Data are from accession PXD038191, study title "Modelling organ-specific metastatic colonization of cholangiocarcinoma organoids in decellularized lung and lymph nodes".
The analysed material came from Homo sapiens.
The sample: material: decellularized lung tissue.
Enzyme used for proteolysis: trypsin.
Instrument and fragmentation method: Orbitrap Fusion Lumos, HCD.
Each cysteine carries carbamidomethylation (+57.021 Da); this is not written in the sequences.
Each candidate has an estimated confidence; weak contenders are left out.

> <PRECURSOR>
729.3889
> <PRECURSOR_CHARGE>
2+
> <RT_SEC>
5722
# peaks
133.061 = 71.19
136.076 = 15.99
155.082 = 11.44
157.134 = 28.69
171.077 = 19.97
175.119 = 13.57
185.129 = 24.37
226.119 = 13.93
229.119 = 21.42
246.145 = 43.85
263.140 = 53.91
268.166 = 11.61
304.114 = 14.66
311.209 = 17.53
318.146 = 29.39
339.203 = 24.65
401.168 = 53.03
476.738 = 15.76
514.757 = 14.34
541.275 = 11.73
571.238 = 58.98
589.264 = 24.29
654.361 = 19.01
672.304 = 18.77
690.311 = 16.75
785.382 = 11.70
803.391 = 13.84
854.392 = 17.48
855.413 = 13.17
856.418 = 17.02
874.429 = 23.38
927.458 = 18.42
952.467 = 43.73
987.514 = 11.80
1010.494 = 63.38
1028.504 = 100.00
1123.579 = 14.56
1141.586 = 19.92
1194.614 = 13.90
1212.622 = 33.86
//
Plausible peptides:
* IGPAPAFTGDTIALN [almost certain]
Formula: C66H104N16O21
Theoretical neutral mass: 1456.7562 Da
Intensity explained: 54%
Cleavages seen: 8 of 14
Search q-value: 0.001
Protein: Fibulin-2 (FBLN2, P98095)
Location: 1106-1120
Taxon: Homo sapiens
Neutral mass: 1456.763 Da
Stretches of unproven order: I1-P3, P5-F7, T8-D10
Fragment annotation: y1 at 133.061; internal GP at 155.082; internal IA-CO at 157.134; internal IA at 185.129; internal GPA at 226.119; y2-NH3 at 229.119; y2 at 246.145; b3 at 268.166; a4 at 311.209; b4 at 339.203; internal PAFTGD at 589.264; b7 at 654.361; b10 at 927.458; b11-H2O at 1010.494; b11 at 1028.504; b12-H2O at 1123.579; b12 at 1141.586; b13-H2O at 1194.614; b13 at 1212.622